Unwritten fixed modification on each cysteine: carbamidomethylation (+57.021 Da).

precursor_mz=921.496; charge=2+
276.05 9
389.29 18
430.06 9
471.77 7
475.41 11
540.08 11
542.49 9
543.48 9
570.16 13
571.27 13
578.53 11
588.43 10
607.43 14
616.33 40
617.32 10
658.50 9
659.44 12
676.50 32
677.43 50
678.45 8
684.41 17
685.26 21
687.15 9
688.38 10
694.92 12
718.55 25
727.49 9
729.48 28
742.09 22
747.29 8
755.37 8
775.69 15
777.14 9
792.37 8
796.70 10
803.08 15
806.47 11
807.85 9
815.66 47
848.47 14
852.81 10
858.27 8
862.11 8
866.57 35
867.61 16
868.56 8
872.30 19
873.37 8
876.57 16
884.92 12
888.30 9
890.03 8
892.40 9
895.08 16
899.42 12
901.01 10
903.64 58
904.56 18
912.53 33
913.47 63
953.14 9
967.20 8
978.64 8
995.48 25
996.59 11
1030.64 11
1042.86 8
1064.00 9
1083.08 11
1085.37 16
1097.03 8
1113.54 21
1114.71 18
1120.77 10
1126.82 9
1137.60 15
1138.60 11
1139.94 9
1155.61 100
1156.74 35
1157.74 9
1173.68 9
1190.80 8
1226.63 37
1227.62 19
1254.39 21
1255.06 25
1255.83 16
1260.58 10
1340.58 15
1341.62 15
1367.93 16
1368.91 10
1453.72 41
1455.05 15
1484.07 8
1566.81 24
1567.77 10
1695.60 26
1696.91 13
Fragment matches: 276.05 [y2], 389.29 [y3], 616.33 [y5], 729.48 [y6], 866.57 [y7], 995.48 [y8], 1155.61 [y9], 578.53 [y9++], 684.41 [y11++], 742.09 [y12++], 815.66 [y13++], 588.43 [b5], 1113.54 [b9], 1226.63 [b10], 1340.58 [b11], 1453.72 [b12], 1566.81 [b13], 1137.60 [y9-H2O], 659.44 [a6], 848.47 [y7-H2O or b14++], 912.53 [precursor-H2O++], 913.47 [precursor-NH3++], 617.32 [y5 isotope], 867.61 [y7 isotope], 996.59 [y8 isotope], 1114.71 [b9 isotope], 1138.60 [y9-H2O isotope], 1156.74 [y9 isotope], 1227.62 [b10 isotope], 1341.62 [b11 isotope], 1567.77 [b13 isotope]
Possible identities: {"VLFDLVCEHLNLLEK": 0.99}
Theoretical neutral mass: 1840.9757 Da; Explained intensity: 46%; Bonds covered: 12 of 14; Source protein: Band 4.1-like protein 1 (EPB41L1, Q9H4G0); Residues: 121-135

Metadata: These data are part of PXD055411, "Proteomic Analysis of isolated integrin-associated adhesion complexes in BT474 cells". Source species: Homo sapiens. Recorded for this sample: strain: BT474; material: isolated integrin-associated adhesion complexes. The experiment used LTQ FT as its mass spectrometer. Fragment m/z values are accurate only to about 0.5.